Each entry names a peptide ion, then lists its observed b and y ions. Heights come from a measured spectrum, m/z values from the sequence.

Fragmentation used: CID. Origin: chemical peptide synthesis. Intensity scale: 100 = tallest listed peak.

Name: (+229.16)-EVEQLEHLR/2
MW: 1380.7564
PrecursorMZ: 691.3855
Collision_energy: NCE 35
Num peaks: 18
288.203 5 y2
359.213 30 b1
425.262 54 y3
458.281 17 b2
462.749 1 y7²⁺
547.788 73 b7²⁺
554.305 10 y4
587.324 38 b3
604.330 32 b8²⁺
667.389 18 y5
715.382 29 b4
795.447 30 y6
828.466 29 b5
924.490 27 y7
957.509 100 b6
1023.558 39 y8
1094.568 23 b7
1207.652 21 b8

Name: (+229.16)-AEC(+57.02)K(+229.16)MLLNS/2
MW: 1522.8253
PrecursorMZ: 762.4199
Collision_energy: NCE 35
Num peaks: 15
301.207 3 b1
430.250 7 b2
474.273 11 b4²⁺
539.793 40 b5²⁺
590.281 2 b3
596.335 58 b6²⁺
652.877 44 b7²⁺
709.899 100 b8²⁺
934.559 3 y6
947.538 2 b4
1078.579 3 b5
1094.590 7 y7
1191.663 3 b6
1223.633 4 y8
1304.747 2 b7

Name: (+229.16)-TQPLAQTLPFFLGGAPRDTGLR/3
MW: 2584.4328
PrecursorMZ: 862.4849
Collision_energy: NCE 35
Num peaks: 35
331.218 8 b1
407.730 2 y7²⁺
446.272 64 y4
459.276 24 b2
500.270 2 y10²⁺
556.329 2 b3
561.299 4 y5
630.346 2 y12²⁺
669.413 14 b4
740.450 16 b5
752.407 16 y14²⁺
808.949 9 y15²⁺
814.453 4 y7
868.509 8 b6
923.502 5 y17²⁺
942.512 1 y9
959.021 8 y18²⁺
969.557 9 b7
999.533 4 y10
1013.078 2 b17²⁺
1015.563 6 y19²⁺
1064.089 44 y20²⁺
1070.591 100 b18²⁺
1082.641 24 b8
1112.617 2 y11
1121.115 2 b19²⁺
1128.118 21 y21²⁺
1149.626 5 b20²⁺
1179.693 4 b9
1206.168 18 b21²⁺
1326.762 1 b10
1473.830 1 b11
1503.807 4 y14
1586.914 1 b12
1771.994 1 b15

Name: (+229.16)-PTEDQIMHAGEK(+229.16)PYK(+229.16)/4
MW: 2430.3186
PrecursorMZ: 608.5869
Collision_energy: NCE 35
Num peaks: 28
376.276 6 y1
428.271 3 b2
463.275 35 y8³⁺
497.328 21 y4²⁺
506.955 8 y9³⁺
539.339 1 y2
544.650 7 y10³⁺
557.313 6 b3
561.850 8 y5²⁺
587.336 28 y11³⁺
590.361 83 y6²⁺
591.295 34 b8²⁺
599.319 9 b12³⁺
625.879 100 y7²⁺
626.813 25 b9²⁺
636.392 25 y3
655.324 4 b10²⁺
672.340 24 b4
686.024 1 b14³⁺
694.409 89 y8²⁺
719.845 6 b11²⁺
759.929 61 y9²⁺
800.399 29 b5
816.471 5 y10²⁺
898.474 1 b12²⁺
913.483 22 b6
993.650 1 y4
1044.523 26 b7

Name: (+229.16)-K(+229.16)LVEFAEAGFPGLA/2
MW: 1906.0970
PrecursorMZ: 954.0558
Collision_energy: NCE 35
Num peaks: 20
357.213 14 y4
504.282 2 y5
587.428 1 b1
632.340 1 y7
638.389 13 b7²⁺
673.908 18 b8²⁺
700.512 2 b2
702.419 79 b9²⁺
775.953 100 b10²⁺
799.581 3 b3
824.479 5 b11²⁺
852.990 35 b12²⁺
909.532 45 b13²⁺
928.623 4 b4
1075.692 3 b5
1146.729 4 b6
1275.771 8 b7
1346.808 9 b8
1403.830 6 b9
1550.898 40 b10

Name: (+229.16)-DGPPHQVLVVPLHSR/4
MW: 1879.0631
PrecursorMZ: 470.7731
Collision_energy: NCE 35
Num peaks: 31
175.119 2 y1
200.109 5 y3²⁺
256.651 1 y4²⁺
262.151 7 y2
305.177 57 y5²⁺
345.197 12 b1
354.711 9 y6²⁺
367.195 13 b5²⁺
383.236 1 y10³⁺
399.210 28 y3
402.219 4 b2
404.245 2 y7²⁺
431.224 20 b6²⁺
460.787 9 y8²⁺
480.759 25 b7²⁺
499.271 2 b3
510.322 7 y9²⁺
512.294 17 y4
537.301 53 b8²⁺
540.314 6 b13³⁺
569.324 1 b14³⁺
574.351 6 y10²⁺
586.835 100 b9²⁺
609.347 71 y5
636.369 38 b10²⁺
642.880 2 y11²⁺
708.415 4 y6
733.383 4 b5
741.438 2 b12²⁺
807.484 2 y7
920.568 1 y8

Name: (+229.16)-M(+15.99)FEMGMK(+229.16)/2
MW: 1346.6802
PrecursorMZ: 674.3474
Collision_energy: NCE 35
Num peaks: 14
348.193 3 y4²⁺
376.276 100 y1
377.206 46 b1
412.714 1 y5²⁺
507.316 18 y2
524.274 11 b2
564.338 40 y3
653.317 61 b3
695.378 46 y4
784.357 17 b4
824.421 16 y5
841.379 16 b5
971.489 73 y6
972.419 67 b6

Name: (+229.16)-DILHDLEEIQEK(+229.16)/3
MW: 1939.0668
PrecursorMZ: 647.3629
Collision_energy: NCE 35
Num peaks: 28
345.197 5 b1
354.716 2 b4²⁺
373.734 1 y4²⁺
376.276 18 y1
412.229 18 b5²⁺
458.281 2 b2
468.771 12 b6²⁺
505.318 23 y2
533.293 31 b7²⁺
559.319 3 y7²⁺
571.365 5 b3
597.814 100 b8²⁺
616.832 7 y8²⁺
633.377 36 y3
654.356 12 b9²⁺
685.362 1 y9²⁺
708.424 4 b4
718.385 29 b10²⁺
746.461 12 y4
782.906 24 b11²⁺
823.451 3 b5
875.504 8 y5
936.535 2 b6
1004.546 5 y6
1065.578 2 b7
1117.630 1 y7
1194.620 1 b8
1307.704 1 b9

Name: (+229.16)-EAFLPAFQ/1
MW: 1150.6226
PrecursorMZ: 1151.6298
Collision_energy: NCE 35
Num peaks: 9
359.213 7 b1
430.250 14 b2
462.235 4 y4
575.319 3 y5
577.318 46 b3
690.402 100 b4
787.455 4 b5
858.492 22 b6
1005.561 50 b7

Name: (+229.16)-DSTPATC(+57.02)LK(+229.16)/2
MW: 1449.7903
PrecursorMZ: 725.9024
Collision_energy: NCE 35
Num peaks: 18
345.197 27 b1
376.276 20 y1
432.229 21 b2
459.768 3 y6²⁺
489.360 23 y2
510.291 2 y7²⁺
533.277 45 b3
630.330 1 b4
649.390 18 y3
701.367 12 b5
750.438 15 y4
802.414 7 b6
821.475 7 y5
918.528 100 y6
962.445 8 b7
1019.576 12 y7
1075.529 10 b8
1106.608 24 y8

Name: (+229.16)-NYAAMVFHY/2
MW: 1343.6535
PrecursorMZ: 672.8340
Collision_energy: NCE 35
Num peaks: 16
319.140 25 y2
344.213 2 b1
384.181 1 y6²⁺
466.208 15 y3
507.276 3 b2
565.277 5 y4
578.314 4 b3
582.297 84 b8²⁺
649.351 15 b4
696.317 2 y5
767.354 2 y6
780.391 29 b5
838.392 1 y7
879.460 63 b6
1001.455 2 y8
1026.528 100 b7